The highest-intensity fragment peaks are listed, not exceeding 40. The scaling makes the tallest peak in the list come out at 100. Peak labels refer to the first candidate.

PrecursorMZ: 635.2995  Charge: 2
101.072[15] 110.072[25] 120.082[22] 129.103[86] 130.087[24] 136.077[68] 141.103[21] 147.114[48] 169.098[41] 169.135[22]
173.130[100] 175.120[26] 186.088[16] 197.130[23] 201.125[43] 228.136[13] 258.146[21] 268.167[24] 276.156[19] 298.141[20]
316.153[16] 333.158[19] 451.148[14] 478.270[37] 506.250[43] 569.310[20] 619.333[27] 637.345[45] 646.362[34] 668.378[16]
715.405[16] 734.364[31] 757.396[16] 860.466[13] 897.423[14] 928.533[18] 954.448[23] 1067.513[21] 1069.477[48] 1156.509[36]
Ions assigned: y1 +K 147.11; y2 +E 276.16; y4 +TE 506.25; y5 +I 619.33; y6 +D 734.36; y7 +Y 897.42; y8 +G 954.45; y9 +N[Deamidated] 1069.48; y10 +S 1156.51; b2 +LS 201.13; b3 +N[Deamidated] 316.15; y1-H2O 129.10; y1-NH3 130.09; y2-H2O 258.15; b3-H2O 298.14; a2 173.13; int N[Deamidated]GYD 451.15; Imm-Y 136.08
Match: LSN[Deamidated]GYDITEEK
P(correct): 99%
Lower-ranked matches: -
Molecular formula: C54H84N12O23; Error: +5.7 ppm; Cleavages seen: 9 of 10; Protein's organism: Candida albicans; Order taken from the database: T8-E9

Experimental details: Sample organism: Candida albicans. Experimental condition: material: isolated mitochondria; extract: FASP trypsin digest. The proteins were cleaved with trypsin. Which instrument and fragmentation? LTQ Orbitrap Elite and HCD.